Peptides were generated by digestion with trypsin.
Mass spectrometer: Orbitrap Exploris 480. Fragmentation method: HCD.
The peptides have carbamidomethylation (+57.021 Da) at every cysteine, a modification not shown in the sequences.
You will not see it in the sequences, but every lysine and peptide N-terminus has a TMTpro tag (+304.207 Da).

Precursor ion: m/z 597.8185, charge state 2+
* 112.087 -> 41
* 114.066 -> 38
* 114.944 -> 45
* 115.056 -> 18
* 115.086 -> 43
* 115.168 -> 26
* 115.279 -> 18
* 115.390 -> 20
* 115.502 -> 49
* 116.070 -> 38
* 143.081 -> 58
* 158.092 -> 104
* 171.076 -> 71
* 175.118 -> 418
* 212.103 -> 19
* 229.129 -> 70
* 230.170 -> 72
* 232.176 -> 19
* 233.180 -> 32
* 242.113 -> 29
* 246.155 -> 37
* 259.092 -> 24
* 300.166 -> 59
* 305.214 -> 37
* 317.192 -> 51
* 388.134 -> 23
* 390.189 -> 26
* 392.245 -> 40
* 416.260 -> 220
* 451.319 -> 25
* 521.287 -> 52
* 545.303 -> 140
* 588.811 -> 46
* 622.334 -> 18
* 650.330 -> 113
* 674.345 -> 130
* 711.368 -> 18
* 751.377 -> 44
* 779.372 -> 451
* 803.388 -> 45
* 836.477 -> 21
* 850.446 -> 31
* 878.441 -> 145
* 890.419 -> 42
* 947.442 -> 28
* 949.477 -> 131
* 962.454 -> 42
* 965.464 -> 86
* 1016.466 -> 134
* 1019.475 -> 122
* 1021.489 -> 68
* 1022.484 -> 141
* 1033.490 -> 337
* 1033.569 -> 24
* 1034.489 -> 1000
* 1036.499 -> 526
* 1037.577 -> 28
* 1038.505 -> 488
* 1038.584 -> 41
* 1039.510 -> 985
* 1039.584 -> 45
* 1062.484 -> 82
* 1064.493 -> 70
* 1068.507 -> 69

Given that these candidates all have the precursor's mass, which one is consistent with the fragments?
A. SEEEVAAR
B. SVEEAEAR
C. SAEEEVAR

Candidate A: SEEEVAAR.

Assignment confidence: 99%
Explained peaks: 112.087 [imm(R-17)], 158.092 [y_1-17], 175.118 [y_1], 229.129 [y_2-17], 246.155 [y_2], 300.166 [y_3-17], 305.214 [tag ion], 317.192 [y_3], 388.134 [EEE internal], 392.245 [b_1], 416.260 [y_4], 521.287 [b_2], 545.303 [y_5], 588.811 [precursor-18^2], 622.334 [a_3], 650.330 [b_3], 674.345 [y_6], 751.377 [a_4], 779.372 [b_4], 803.388 [y_7], 850.446 [a_5], 878.441 [b_5], 949.477 [b_6]